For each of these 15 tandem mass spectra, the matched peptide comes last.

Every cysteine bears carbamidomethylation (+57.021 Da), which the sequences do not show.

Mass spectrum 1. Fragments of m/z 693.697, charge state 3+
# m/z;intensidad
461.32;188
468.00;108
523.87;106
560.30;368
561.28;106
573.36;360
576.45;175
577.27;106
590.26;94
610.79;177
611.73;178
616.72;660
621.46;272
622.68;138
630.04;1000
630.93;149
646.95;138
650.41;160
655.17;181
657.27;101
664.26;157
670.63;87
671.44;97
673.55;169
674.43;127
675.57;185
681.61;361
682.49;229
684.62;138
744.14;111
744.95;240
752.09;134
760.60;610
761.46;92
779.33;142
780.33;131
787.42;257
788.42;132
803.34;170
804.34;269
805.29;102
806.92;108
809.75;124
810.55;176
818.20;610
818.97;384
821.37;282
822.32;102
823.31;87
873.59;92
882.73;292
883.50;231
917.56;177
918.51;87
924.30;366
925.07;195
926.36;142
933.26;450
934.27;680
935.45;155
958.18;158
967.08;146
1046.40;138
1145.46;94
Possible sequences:
1. TLEDNTFPQVFNIVNTVK	near certain, 99%
PTMs: none
Matched peaks: y11^2 = 630.04; b13^2 = 760.60; y16^2 = 933.26; y5 = 560.30; b10^2 = 573.36; b7 = 821.37; b7-NH3 = 804.34; y7 = 787.42; y4 = 461.32; b16^2 or y8-NH3 = 917.56; b7-H2O = 803.34; y6 = 673.55; b17^2 = 967.08; b9 = 1046.40; b11^2 = 646.95; y7 M+1 = 788.42; y5 M+1 = 561.28; b9^2 = 523.87; b7 M+1 = 822.32; b7-NH3 M+1 = 805.29; b6-NH3 = 657.27; b10 = 1145.46

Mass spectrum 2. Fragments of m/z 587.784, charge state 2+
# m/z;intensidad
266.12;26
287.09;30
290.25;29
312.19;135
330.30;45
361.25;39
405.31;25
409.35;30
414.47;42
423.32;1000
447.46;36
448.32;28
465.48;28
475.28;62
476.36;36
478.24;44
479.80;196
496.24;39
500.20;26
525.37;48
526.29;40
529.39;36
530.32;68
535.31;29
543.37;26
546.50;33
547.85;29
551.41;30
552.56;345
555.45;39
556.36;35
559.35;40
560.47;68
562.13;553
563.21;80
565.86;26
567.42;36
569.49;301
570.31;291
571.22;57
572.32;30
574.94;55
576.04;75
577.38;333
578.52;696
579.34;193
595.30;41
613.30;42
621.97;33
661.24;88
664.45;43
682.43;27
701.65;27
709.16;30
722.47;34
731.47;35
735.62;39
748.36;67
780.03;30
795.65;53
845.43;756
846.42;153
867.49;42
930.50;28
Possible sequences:
1. ESLPSVSNADR	very likely, 90%
PTMs: none
Protein: Sushi, von Willebrand factor type A, EGF and pentraxin domain-containing protein 1 (CGI_10005933, K1QDJ3)
Matched peaks: y8^2 = 423.32; y8 = 845.43; precursor-H2O^2 = 578.52; y5 = 562.13; y9^2 = 479.80; y8 M+1 = 846.42; b3-H2O = 312.19; y6 = 661.24; y5 M+1 = 563.21; y7 = 748.36; y4 = 475.28; b3 = 330.30; b6 = 613.30; b9-H2O = 867.49; b6-H2O = 595.30; y3 = 361.25; b5-H2O = 496.24; b4-H2O = 409.35; y2 = 290.25; b7-H2O = 682.43

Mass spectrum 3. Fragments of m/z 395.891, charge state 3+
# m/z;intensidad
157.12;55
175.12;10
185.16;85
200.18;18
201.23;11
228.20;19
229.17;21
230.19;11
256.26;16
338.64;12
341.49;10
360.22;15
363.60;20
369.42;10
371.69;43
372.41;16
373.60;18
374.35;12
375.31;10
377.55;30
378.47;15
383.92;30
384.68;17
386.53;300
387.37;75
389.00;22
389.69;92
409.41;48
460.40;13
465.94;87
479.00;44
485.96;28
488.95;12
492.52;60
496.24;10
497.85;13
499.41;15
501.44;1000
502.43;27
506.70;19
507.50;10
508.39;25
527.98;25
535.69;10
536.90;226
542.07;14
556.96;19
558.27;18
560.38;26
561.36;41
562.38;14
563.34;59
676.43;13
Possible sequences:
1. LAAINKDGVER	near certain, 99%
PTMs: none
Matched peaks: y9^2 = 501.44; y10^2 = 536.90; y8^2 = 465.94; b2 = 185.16; y7^2 = 409.41

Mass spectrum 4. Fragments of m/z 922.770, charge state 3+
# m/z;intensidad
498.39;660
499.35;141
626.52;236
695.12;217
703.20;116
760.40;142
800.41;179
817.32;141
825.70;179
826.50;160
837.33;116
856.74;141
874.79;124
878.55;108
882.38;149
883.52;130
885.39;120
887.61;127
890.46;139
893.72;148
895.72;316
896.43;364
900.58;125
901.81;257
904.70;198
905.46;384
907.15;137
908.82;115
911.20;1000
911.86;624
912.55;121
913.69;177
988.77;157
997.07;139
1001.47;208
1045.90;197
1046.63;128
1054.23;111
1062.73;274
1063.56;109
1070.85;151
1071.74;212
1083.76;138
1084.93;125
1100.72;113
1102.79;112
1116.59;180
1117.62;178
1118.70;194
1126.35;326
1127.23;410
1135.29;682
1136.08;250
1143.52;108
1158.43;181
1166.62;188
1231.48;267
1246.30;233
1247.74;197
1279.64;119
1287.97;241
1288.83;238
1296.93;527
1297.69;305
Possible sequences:
1. QFCGPARPFVMDIMDNNM[Oxidation]QPLIR	very likely, 90%
PTMs: oxidation on M18
Matched peaks: b19^2 = 1135.29; y4 = 498.39; b22^2 = 1296.93; b8-H2O = 896.43; y5 = 626.52; y21^2 = 1246.30; y8 = 1001.47; y10 = 1247.74; y9 = 1116.59; b7-NH3 = 800.41; b13^2 = 760.40; y4 M+1 = 499.35; y7 = 887.61

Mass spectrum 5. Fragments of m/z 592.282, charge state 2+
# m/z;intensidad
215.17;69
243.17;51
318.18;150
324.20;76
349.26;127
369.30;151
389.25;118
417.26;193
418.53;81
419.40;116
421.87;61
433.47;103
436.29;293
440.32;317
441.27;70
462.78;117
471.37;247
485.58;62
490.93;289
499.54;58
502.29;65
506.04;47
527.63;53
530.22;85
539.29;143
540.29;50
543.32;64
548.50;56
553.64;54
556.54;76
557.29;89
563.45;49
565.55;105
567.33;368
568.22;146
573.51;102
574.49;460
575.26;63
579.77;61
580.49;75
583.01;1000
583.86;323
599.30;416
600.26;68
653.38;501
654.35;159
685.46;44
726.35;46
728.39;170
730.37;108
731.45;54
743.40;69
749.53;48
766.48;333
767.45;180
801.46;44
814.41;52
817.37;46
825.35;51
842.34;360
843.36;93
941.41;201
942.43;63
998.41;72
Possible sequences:
1. EIVNEYSSSR	near certain, 99%
PTMs: none
Matched peaks: precursor-H2O^2 = 583.01; y5 = 599.30; b5-H2O = 567.33; y7 = 842.34; y4 = 436.29; y8^2 = 471.37; y8 = 941.41; y6 = 728.39; b5-H2O M+1 = 568.22; y3 = 349.26; b6-H2O = 730.37; y7 M+1 = 843.36; a5 = 557.29; b3-H2O = 324.20; a2 = 215.17; y5 M+1 = 600.26; y8 M+1 = 942.43; y7^2 = 421.87; b2 = 243.17; y7-NH3 = 825.35; b7-H2O = 817.37

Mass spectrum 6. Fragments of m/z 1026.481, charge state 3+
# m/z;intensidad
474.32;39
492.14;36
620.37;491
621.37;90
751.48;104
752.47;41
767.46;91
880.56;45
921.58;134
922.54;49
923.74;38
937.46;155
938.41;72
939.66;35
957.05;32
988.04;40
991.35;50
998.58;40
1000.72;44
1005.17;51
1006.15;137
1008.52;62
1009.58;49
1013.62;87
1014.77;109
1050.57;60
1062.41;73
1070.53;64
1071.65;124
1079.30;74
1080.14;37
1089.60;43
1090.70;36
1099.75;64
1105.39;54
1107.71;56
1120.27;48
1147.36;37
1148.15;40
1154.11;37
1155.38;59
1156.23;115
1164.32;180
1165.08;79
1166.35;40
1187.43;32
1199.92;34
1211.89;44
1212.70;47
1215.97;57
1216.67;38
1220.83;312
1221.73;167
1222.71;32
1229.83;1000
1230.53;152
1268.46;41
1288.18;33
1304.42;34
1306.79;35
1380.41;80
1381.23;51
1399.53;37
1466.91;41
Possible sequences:
1. GVFHGIENFINEASYMSMIGLM[Oxidation]PGFGDK	very likely, 85%
PTMs: oxidation on M22
Matched peaks: b22^2 = 1229.83; y6 = 620.37; b22-H2O^2 = 1220.83; y9 = 937.46; b21^2 = 1156.23; b18^2 = 1014.77; y7 = 767.46; y6 M+1 = 621.37; b25^2 = 1380.41; y9 M+1 = 938.41; b20^2 = 1099.75; y10 = 1050.57; y8 = 880.56; b24^2 = 1306.79

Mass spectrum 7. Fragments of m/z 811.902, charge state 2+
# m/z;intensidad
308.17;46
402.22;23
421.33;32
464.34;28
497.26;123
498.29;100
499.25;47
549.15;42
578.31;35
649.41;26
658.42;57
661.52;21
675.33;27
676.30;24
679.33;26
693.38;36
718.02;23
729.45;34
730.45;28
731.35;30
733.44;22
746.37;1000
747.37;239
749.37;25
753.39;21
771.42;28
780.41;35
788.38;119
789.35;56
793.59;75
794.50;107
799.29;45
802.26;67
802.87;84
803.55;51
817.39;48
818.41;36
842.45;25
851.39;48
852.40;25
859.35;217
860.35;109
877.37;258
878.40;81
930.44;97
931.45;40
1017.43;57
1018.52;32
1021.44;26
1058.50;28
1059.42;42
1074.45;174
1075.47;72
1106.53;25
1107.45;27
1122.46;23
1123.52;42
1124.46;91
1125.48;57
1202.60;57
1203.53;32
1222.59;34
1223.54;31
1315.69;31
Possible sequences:
1. FCLQGSLAPANTTSR	near certain, 99%
PTMs: only the fixed ones
Matched peaks: y7 = 746.37; b8 = 877.37; y7 M+1 = 747.37; b8-H2O = 859.35; y11 = 1074.45; b7-H2O = 788.38; y9 = 930.44; precursor-H2O^2 = 802.87; b8 M+1 = 878.40; y11 M+1 = 1075.47; y13^2 = 658.42; y12 = 1202.60; y8 = 817.39; b2 = 308.17; y8-H2O = 799.29; b4 = 549.15; y9 M+1 = 931.45; b6 = 693.38; y12 M+1 = 1203.53; y13 = 1315.69; y4 = 464.34; b6-H2O = 675.33

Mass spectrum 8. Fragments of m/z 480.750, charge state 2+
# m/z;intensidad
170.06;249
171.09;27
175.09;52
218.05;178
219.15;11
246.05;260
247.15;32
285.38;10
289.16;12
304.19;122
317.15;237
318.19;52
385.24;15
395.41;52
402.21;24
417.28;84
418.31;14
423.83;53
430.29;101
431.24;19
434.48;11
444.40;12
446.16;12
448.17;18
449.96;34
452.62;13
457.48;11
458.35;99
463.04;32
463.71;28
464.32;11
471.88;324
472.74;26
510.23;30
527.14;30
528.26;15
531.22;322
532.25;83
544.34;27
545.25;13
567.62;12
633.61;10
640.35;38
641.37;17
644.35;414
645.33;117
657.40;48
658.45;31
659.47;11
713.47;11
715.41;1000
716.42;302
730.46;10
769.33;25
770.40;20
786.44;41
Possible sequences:
1. TEWNIAAR	near certain, 99%
PTMs: none
Matched peaks: b6 = 715.41; b5 = 644.35; precursor-H2O^2 = 471.88; b4 = 531.22; b6 M+1 = 716.42; y2 = 246.05; y3 = 317.15; b5 M+1 = 645.33; y4 = 430.29; b3 = 417.28; b4 M+1 = 532.25; y1 = 175.09; b7 = 786.44; y5 = 544.34; b7-NH3 = 769.33; y4 M+1 = 431.24; b3 M+1 = 418.31; y5 M+1 = 545.25

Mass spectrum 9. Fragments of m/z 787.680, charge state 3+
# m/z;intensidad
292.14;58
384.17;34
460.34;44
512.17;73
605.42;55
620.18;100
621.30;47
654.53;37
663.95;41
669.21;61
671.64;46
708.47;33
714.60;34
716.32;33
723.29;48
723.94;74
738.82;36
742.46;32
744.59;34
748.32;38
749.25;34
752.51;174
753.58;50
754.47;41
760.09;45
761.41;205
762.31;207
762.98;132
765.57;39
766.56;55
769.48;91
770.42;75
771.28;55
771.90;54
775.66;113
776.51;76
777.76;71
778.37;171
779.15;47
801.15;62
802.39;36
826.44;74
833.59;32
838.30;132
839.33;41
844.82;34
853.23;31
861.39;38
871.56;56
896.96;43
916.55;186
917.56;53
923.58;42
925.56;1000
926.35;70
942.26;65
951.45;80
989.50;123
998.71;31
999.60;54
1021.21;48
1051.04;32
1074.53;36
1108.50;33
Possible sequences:
1. GYYQPTQWQTSCIQCPTDK	near certain, 99%
PTMs: only the fixed ones
Protein: Fibropellin-1 (A0A8W8JHD7)
Matched peaks: y15^2 = 925.56; y12^2 = 762.31; y15-H2O^2 = 916.55; b7 = 838.30; y16^2 = 989.50; y5 = 620.18; y13^2 = 826.44; b4 = 512.17; y11^2 = 669.21; y5 M+1 = 621.30; b7 M+1 = 839.33; y7 = 861.39; y6 = 748.32; b3 = 384.17; y9 = 1108.50

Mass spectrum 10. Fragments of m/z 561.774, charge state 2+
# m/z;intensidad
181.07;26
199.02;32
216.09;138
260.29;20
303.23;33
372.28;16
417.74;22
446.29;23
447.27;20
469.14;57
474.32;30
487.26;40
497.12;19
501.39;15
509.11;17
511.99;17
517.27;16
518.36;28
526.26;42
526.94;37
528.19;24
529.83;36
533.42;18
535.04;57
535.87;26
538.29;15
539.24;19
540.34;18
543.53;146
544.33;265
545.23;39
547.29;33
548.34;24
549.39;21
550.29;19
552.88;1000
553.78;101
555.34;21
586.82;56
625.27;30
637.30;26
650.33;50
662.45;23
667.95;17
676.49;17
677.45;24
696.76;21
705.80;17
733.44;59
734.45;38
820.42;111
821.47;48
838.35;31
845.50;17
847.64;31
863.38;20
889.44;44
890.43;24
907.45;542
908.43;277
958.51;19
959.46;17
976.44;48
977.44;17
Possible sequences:
1. SQSSGETWIK	near certain, 99%
PTMs: none
Matched peaks: precursor-H2O^2 = 552.88; y8 = 907.45; y8 M+1 = 908.43; b2 = 216.09; y7 = 820.42; y6 = 733.44; y7 M+1 = 821.47; b9 = 976.44; y8-H2O = 889.44; b3 = 303.23; y4 = 547.29; b2-NH3 = 199.02; y9^2 = 518.36; y3 = 446.29; b8 = 863.38; b9 M+1 = 977.44

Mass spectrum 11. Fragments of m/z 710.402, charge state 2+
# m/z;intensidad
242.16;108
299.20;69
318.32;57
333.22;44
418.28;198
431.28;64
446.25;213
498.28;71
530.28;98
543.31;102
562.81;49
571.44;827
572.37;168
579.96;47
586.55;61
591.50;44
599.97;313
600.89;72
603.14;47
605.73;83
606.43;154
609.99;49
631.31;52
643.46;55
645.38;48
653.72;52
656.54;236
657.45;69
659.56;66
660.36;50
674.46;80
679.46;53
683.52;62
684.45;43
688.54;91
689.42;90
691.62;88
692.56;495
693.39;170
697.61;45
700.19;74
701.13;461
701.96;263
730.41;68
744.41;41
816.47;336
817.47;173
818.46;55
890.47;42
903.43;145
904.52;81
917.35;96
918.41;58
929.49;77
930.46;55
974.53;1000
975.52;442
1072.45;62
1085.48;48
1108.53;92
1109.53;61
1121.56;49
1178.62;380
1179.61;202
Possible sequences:
1. LQGFPYAIVIGNK	near certain, 99%
PTMs: none
Protein: Probable proline--tRNA ligase, mitochondrial (CGI_10019275, K1RN82)
Matched peaks: y9 = 974.53; precursor-H2O^2 = 701.13; y9 M+1 = 975.52; y11 = 1178.62; b4 = 446.25; y11 M+1 = 1179.61; a4 = 418.28; b2 = 242.16; b5 = 543.31; y5 = 530.28; b3 = 299.20; y4 = 431.28; y6 = 643.46; y10 = 1121.56; b8 = 890.47

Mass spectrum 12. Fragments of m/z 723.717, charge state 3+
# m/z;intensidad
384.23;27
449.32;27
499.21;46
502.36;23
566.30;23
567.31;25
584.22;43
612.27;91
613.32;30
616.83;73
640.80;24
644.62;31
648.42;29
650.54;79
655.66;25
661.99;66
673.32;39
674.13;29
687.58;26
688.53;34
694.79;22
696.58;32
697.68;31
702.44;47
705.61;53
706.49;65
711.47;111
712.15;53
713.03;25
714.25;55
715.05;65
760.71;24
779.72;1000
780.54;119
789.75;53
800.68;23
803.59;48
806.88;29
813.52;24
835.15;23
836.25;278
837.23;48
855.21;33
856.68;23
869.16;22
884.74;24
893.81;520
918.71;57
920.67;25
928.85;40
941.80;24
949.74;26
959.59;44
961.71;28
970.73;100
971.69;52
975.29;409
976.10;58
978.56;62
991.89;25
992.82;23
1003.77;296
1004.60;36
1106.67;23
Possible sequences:
1. YGYDLPDLSESDKLSLLLK	very likely, 90%
PTMs: none
Protein: Large ribosomal subunit protein uL15m (A0A8W8NXE1)
Matched peaks: y14^2 = 779.72; y16^2 = 893.81; y17^2 = 975.29; y18^2 = 1003.77; y15^2 = 836.25; b5 = 612.27; b4 = 499.21; b5 M+1 = 613.32; b3 = 384.23

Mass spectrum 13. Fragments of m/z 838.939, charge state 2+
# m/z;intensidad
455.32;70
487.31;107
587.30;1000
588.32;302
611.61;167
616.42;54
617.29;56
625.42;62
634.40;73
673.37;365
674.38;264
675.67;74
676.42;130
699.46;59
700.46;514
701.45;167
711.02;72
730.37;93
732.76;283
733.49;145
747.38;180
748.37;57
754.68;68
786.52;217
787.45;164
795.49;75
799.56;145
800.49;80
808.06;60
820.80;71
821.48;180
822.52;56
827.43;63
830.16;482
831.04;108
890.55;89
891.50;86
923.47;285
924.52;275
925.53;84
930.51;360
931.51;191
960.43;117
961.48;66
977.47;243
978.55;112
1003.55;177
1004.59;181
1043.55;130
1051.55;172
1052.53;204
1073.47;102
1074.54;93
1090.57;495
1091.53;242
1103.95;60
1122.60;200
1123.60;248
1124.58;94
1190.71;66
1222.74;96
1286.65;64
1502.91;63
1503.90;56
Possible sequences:
1. YNIDQIMVIPEVSR	near certain, 99%
PTMs: none
Matched peaks: y5 = 587.30; y6 = 700.46; b9 = 1090.57; precursor-H2O^2 = 830.16; y8 = 930.51; y5 M+1 = 588.32; b8 = 977.47; b9 M+1 = 1091.53; y8 M+1 = 931.51; b6 = 747.38; y6 M+1 = 701.45; y7 = 799.56; y9 = 1043.55; b8-NH3 = 960.43; b8 M+1 = 978.55; b9-NH3 = 1073.47; b6-NH3 = 730.37; y7 M+1 = 800.49; b5 = 634.40; b8-NH3 M+1 = 961.48; y11 = 1286.65; b13 = 1502.91; b6 M+1 = 748.37; b5-NH3 = 617.29; b13 M+1 = 1503.90; b5-H2O = 616.42

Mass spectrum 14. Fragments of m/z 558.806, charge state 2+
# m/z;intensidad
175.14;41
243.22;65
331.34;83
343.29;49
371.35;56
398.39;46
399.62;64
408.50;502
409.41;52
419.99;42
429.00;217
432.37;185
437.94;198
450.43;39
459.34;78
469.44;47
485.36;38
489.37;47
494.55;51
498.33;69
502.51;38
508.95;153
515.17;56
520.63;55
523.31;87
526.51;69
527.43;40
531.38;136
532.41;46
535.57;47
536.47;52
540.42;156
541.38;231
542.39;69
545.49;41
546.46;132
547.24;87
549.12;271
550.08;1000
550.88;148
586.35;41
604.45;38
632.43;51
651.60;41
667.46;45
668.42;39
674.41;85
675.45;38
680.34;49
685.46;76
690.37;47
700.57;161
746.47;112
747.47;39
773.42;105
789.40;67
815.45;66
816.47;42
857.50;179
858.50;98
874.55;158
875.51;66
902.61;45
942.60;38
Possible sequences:
1. LEQNTVTGVR	near certain, 99%
PTMs: none
Matched peaks: precursor-H2O^2 = 550.08; y8-H2O^2 = 429.00; y8^2 = 437.94; y4 = 432.37; y8-NH3 = 857.50; y8 = 874.55; y5 = 531.38; y7 = 746.47; y8-NH3 M+1 = 858.50; y3 = 331.34; b6 = 685.46; y8 M+1 = 875.51; b2 = 243.22; b3 = 371.35; y6 = 632.43; a3 = 343.29; y5 M+1 = 532.41; b6-H2O = 667.46; b5 = 586.35; y1 = 175.14; y7 M+1 = 747.47; b4 = 485.36; b9 = 942.60

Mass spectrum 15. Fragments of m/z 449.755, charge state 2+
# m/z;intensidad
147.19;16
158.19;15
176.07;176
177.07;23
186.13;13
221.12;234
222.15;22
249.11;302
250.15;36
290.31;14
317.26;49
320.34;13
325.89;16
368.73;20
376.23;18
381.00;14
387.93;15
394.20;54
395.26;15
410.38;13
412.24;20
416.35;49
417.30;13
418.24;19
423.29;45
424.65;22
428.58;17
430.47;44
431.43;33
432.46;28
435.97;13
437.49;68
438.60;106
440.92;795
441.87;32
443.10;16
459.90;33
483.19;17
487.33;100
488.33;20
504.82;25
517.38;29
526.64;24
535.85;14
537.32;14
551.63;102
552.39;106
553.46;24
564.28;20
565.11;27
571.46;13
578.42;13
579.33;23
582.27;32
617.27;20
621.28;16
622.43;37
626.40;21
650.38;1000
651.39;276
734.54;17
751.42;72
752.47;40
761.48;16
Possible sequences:
1. FTYAVGIK	near certain, 99%
PTMs: none
Matched peaks: y6 = 650.38; precursor-H2O^2 = 440.92; b2 = 249.11; y6 M+1 = 651.39; a2 = 221.12; y5 = 487.33; y7 = 751.42; b3-H2O = 394.20; y3 = 317.26; y4 = 416.35; b5 = 582.27; b5-H2O = 564.28; y5 M+1 = 488.33; b3-H2O M+1 = 395.26; y4 M+1 = 417.30

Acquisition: The biological material was derived from Magallana gigas. Digestion enzyme: trypsin. The fragment scans are low resolution (about ±0.5 m/z).